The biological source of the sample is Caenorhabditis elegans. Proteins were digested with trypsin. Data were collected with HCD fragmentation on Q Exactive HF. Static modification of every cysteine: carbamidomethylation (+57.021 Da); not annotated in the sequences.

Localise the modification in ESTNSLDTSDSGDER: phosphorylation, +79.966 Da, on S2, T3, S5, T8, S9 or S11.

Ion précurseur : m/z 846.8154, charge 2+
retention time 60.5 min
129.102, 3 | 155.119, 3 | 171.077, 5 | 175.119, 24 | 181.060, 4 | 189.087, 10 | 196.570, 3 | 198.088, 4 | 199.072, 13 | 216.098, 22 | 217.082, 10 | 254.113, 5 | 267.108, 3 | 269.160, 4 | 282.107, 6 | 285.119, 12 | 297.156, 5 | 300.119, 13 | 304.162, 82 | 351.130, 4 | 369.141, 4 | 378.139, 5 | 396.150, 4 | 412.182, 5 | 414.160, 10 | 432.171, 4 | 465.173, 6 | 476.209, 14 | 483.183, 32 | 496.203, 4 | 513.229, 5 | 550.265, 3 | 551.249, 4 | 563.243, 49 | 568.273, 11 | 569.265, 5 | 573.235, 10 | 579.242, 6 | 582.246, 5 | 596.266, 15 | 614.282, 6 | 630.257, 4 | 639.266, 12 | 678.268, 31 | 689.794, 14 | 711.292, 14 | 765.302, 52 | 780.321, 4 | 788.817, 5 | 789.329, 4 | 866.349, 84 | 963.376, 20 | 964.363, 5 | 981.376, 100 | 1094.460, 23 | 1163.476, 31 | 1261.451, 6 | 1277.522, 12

With the modification at S5, the peptide reads ESTNS(+79.97)LDTSDSGDER. What is seen for b4 at 432.171 and y11 at 1261.451 fits S5 and does not fit T3. Supporting ion data: b2 at 217.082, b4 at 432.171 and y11 at 1261.451. Fit: S5, not S2. The site that agrees with y8 at 866.349, y9 at 981.376 and y10 at 1094.460 is S5 and not T8.

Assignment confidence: near certain
Annotation: 175.119 y1, 189.087 a2, 198.088 internal TN-H2O, 199.072 b2-H2O, 216.098 internal TN, 217.082 b2, 300.119 b3-H2O, 304.162 y2, 414.160 b4-H2O, 432.171 b4, 476.209 y4, 563.243 y5, 582.246 y11-H3PO4 2+, 614.282 b6-H3PO4, 639.266 y12-H3PO4 2+, 678.268 y6, 689.794 y13-H3PO4 2+, 765.302 y7, 866.349 y8, 981.376 y9, 1094.460 y10, 1163.476 y11-H3PO4, 1261.451 y11, 1277.522 y12-H3PO4